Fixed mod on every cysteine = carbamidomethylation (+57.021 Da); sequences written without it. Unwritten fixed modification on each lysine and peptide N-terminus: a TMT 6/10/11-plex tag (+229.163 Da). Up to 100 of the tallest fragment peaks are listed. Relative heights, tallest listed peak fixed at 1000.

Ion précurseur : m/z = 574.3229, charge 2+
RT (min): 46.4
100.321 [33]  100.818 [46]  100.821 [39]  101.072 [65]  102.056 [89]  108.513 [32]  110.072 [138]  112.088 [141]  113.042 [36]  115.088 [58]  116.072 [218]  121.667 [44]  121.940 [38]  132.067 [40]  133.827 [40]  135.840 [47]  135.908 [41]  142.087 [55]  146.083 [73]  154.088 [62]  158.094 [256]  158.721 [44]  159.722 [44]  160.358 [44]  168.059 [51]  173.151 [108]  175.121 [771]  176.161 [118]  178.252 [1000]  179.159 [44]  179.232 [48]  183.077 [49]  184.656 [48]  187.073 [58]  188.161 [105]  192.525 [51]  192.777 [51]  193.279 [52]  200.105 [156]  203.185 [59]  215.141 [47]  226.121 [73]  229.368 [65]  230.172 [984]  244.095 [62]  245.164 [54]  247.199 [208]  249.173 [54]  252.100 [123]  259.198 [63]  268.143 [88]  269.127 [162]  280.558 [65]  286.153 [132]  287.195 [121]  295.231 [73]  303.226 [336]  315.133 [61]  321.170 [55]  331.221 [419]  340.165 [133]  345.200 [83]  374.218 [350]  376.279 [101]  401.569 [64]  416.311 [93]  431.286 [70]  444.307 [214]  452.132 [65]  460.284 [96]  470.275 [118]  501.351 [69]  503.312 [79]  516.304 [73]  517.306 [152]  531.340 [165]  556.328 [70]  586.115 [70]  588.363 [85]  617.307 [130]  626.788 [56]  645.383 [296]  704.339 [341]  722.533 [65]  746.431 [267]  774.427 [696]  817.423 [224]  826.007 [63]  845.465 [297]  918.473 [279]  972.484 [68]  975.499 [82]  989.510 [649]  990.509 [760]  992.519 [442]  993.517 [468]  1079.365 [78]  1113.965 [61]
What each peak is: 175.121 y1; 374.218 y3; 617.307 y6; 704.339 y7; 817.423 y8; 331.221 b1; 444.307 b2; 531.340 b3; 588.363 b4; 645.383 b5; 774.427 b6; 845.465 b7; 158.094 y1-NH3; 286.153 y2-NH3; 303.226 a1; 416.311 a2; 746.431 a6; 244.095 int. GGE; 315.133 int. GGEA; 101.072 Q immonium; 102.056 E immonium; 112.088 R-NH3 immonium; 230.172 tag ion
Hits: {"TLSGGEAQR": "near certain, 99%"}
Mods: only the fixed ones
Molecular formula: C44[13C]4H83N14[15N]O17
Mass error: +10.1 ppm
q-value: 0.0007

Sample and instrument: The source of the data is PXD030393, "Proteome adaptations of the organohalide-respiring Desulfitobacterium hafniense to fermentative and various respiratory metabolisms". Taxonomy: Desulfitobacterium hafniense DCB-2. Cell pellets sonicated, SDS-solubilised, FASP digestion with Lys-C/trypsin, TMT10plex labelling, pooled, OFF-Gel fractionation into 12 fractions; nano RP C18 LC on Orbitrap Fusion Lumos, top-speed DDA with HCD. The protein sample was treated with trypsin for digestion. Instrument used: Orbitrap Fusion Lumos. Fragmentation used: HCD.